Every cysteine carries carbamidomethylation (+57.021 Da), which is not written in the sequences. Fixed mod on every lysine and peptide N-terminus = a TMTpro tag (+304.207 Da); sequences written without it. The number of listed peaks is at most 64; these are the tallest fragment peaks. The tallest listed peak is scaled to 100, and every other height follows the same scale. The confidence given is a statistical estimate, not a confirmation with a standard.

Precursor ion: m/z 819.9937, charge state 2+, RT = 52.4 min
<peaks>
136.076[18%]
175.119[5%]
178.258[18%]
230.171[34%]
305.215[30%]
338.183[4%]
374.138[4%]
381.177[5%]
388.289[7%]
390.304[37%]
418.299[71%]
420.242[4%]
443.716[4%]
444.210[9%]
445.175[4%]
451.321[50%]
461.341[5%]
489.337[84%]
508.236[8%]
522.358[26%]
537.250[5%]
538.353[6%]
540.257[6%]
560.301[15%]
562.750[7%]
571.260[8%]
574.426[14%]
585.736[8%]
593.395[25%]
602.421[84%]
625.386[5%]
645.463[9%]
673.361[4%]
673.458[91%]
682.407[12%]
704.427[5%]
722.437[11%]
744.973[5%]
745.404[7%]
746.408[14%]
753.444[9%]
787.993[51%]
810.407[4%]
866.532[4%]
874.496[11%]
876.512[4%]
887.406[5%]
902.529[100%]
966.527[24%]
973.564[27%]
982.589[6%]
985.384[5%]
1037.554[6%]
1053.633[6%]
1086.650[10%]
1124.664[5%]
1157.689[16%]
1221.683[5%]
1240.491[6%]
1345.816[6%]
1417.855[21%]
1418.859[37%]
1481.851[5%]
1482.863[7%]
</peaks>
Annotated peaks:
cleaved tag	305.215
int(PM[Oxidation]E)	374.138
a1	390.304
b1	418.299
int(APM[Oxidation]E)	445.175
y1	451.321
a2	461.341
b2	489.337
y2	522.358
a3	574.426
y3	593.395
b3	602.421
a4	645.463
b4	673.458
y4-H2O	704.427
y4	722.437
p-CH4SO++	787.993
y6-CH4SO	902.529
y6	966.527
y7-CH4SO	973.564
b7-CH4SO	982.589
b8-CH4SO	1053.633
y8-CH4SO	1086.650
b9-CH4SO	1124.664
y9-CH4SO	1157.689
y9	1221.683
Possible sequences:
* IALAPM[Oxidation]EAAK (90%)
* IALAP[Oxidation]MEAAK (5%)
Positional isomers that this scan does not fully resolve.
Modified residues: oxidation on M6
Cleavages seen: 8 of 9
Organism: Mus musculus
Termini: one end was not made by the enzyme
Order taken from the database: P5-M6

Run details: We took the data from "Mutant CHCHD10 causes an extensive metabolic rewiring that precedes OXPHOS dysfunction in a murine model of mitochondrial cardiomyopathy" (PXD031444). The sample originates from Mus musculus. Sample details: material: heart. The digest was prepared with trypsin. The measurements used Orbitrap Fusion Lumos as the mass spectrometer and HCD for fragmentation.